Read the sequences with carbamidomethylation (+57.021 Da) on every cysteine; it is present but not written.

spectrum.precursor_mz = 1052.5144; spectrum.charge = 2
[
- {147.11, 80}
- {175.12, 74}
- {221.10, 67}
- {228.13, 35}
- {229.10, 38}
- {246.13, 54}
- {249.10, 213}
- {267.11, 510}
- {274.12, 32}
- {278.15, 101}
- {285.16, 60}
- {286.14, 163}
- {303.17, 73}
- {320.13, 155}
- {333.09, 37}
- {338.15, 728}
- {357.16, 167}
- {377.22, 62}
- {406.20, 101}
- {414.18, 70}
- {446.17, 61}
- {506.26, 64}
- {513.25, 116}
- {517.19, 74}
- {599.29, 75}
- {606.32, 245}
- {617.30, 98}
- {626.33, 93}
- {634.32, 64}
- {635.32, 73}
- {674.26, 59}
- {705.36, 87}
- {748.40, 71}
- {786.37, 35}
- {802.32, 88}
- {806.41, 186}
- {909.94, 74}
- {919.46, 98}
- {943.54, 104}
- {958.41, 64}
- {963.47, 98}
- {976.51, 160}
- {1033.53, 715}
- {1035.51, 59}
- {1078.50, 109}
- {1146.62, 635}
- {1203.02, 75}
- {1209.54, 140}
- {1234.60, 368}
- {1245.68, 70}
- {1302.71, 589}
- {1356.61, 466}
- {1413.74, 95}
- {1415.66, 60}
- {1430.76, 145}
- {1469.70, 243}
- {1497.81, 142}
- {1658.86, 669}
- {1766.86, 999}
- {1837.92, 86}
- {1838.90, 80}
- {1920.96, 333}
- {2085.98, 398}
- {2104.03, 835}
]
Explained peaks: y1 +K = 147.11; y2 +M = 278.15; y3 +V = 377.22; y4 +E = 506.26; y5 +Q = 634.32; y6 +A = 705.36; y7 +T = 806.41; y9 +GI = 976.51; y10 +G = 1033.53; y11 +I = 1146.62; y12 +V = 1245.68; y13 +G = 1302.71; y14 +Q = 1430.76; y16 +PM = 1658.86; y17++ +C = 909.94; b3 +GDI = 286.14; b4 +C = 446.17; b6 +PM = 674.26; b7 +Q = 802.32; b9 +GV = 958.41; y14-NH3 = 1413.74; int(IGG) = 228.13; int(QGV) = 285.16; int(PMQ) = 357.16; int(PMQG) = 414.18; int(PMQGV) = 513.25; int(CPMQ) = 517.19; int(PMQGVI) = 626.33
Putative peptide: GDICPMQGVIGGITAQEVMK (99%)
Molecular formula: C88H150N24O29S3
Calculated mass: 2103.0163 Da
Precursor error: -1.0 ppm
Share of listed intensity explained: 40%
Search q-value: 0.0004
From protein: E1 ubiquitin-activating enzyme (NEMVEDRAFT_v1g129964, A7SSG6)
Protein positions: 343-362
Taxon: Nematostella vectensis
Measured neutral mass: 2103.014 Da
Order taken from the database: G1-I3, P5-M6, G12-I13

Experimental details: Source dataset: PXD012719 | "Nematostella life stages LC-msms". Species sampled: Nematostella vectensis. Protease: trypsin. Data acquired on Q Exactive. Fragment m/z values are singly charged equivalents where a charge could be assigned, and as recorded otherwise.